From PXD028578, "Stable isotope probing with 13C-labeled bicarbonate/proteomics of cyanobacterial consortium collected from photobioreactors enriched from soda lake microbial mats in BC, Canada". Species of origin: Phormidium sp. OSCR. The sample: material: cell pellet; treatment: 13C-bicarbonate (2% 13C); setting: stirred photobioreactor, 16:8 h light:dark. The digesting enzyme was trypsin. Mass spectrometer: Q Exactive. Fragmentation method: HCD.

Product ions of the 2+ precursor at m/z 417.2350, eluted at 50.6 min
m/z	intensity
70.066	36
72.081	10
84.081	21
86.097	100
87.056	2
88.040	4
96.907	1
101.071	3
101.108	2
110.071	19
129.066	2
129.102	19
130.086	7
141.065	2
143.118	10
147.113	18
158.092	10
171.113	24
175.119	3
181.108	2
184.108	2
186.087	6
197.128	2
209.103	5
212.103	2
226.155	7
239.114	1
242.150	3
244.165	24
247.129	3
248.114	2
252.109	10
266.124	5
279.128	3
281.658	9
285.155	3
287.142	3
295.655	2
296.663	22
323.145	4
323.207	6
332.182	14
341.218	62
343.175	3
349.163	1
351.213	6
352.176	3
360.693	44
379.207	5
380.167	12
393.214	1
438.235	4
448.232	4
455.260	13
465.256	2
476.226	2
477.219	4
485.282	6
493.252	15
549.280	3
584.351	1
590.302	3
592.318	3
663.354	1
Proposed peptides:
- LGAHNPPK, very strong
Chemical formula: C37H60N12O10
Matched intensity: 88%
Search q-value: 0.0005
Observed mass: 832.455 Da
Cleavage: one end was not made by the enzyme
Annotated peaks: 70.066: P immonium | 84.081: K-NH3 immonium | 86.097: L/I immonium | 87.056: N immonium | 101.071: internal-GA-CO | 101.108: K immonium | 110.071: H immonium | 129.066: internal-GA | 129.102: y1-H2O | 130.086: y1-NH3 | 143.118: a2 | 147.113: y1 | 171.113: b2 | 181.108: internal-AH-CO | 184.108: internal-NP-CO | 209.103: internal-AH | 212.103: internal-NP | 226.155: y2-H2O | 242.150: b3 | 244.165: y2 | 247.129: b5++ | 252.109: internal-HN | 266.124: internal-GAH | 287.142: b6-NH3++ | 295.655: b6++ | 296.663: y5++ | 323.145: internal-AHN | 323.207: y3-H2O | 332.182: y6++ | 341.218: y3 | 349.163: internal-HNP | 351.213: a4 | 352.176: y7-NH3++ | 360.693: y7++ | 379.207: b4 | 380.167: internal-GAHN | 438.235: y4-NH3 | 455.260: y4 | 465.256: a5 | 476.226: b5-NH3 | 493.252: b5 | 590.302: b6 | 592.318: y5 | 663.354: y6